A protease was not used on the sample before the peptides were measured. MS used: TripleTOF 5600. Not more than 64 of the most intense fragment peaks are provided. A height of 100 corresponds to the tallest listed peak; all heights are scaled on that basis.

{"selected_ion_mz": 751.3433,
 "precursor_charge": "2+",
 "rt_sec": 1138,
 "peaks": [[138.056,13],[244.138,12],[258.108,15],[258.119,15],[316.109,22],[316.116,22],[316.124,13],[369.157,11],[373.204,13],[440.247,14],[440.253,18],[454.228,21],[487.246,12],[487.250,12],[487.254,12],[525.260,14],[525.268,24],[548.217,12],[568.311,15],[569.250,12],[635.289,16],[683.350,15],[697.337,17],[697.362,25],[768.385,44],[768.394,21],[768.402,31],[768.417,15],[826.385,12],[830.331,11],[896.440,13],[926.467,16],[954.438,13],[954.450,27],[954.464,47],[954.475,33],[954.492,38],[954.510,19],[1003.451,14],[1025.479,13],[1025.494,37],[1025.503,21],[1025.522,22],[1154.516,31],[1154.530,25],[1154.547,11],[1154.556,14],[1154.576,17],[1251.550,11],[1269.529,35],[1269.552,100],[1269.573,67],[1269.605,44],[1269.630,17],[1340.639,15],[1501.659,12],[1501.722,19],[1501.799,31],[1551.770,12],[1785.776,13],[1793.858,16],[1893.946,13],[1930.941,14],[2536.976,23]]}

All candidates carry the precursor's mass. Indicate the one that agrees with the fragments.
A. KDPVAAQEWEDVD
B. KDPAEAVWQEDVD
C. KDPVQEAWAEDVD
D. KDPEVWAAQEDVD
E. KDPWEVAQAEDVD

Answer: C
b and y ions with a match: 5 for A, 4 for B, 10 for C, 4 for D and 6 for E.

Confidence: 0.99
Matched peaks:
y(5): 548.22
b(4): 440.25
b(5): 568.31
b(6): 697.36
b(7): 768.39
b(8): 954.46
b(9): 1025.50
b(10): 1154.55
b(11): 1269.57
b(11)++: 635.29
b(11)-H2O: 1251.55
a(8): 926.47
int(AED): 316.12
int(PVQE): 454.23
int(PVQEA): 525.27